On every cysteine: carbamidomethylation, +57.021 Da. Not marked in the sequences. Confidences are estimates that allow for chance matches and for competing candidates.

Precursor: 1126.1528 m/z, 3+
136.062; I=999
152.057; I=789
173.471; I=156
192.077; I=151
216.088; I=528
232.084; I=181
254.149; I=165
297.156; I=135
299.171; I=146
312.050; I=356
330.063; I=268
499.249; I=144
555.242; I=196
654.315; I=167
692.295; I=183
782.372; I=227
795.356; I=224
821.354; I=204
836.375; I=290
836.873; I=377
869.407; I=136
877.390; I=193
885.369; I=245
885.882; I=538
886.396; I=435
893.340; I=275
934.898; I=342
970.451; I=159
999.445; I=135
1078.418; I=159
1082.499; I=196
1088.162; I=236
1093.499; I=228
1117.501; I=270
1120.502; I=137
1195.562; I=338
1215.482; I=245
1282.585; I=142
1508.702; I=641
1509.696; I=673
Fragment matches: -
Call: no reliable match
Neutral mass: 3375.437 Da

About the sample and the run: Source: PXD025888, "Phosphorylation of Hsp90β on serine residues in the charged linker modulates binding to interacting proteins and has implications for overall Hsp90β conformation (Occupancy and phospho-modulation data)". Material from Homo sapiens was analysed. The instrument used was Orbitrap Fusion.